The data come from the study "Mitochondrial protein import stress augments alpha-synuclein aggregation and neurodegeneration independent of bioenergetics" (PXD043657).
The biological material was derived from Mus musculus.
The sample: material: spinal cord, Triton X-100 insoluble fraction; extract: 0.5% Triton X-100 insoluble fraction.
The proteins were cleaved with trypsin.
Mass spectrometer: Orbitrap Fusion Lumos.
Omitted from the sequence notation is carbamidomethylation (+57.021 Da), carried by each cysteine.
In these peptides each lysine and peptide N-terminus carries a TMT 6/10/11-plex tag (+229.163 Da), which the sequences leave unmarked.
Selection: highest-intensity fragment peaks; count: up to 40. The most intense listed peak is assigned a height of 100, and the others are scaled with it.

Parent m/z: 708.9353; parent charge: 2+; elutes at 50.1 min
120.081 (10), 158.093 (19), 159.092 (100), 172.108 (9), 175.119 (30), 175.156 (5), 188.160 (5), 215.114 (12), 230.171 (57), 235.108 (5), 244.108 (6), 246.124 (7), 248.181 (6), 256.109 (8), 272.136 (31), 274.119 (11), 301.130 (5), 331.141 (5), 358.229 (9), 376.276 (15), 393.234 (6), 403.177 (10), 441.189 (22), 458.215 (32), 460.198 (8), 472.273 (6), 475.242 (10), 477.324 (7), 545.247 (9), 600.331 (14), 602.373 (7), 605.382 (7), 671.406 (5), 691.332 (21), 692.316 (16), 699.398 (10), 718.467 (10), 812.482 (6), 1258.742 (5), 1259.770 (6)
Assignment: QNQVLQTK (90%)
Modified residues: only the fixed ones
Monoisotopic mass: 1415.8502 Da
Precursor mass error: +4.1 ppm
Share of listed intensity explained: 25%
Cleavages seen: 7 of 7
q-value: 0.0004
Precursor neutral mass: 1415.856 Da
Termini: one end was not made by the enzyme
Order taken from the database: none
Annotation:
mz,ion
376.276,y1
477.324,y2
605.382,y3
718.467,y4
358.229,b1
472.273,b2
600.331,b3
699.398,b4
812.482,b5
671.406,a4
230.171,tag ion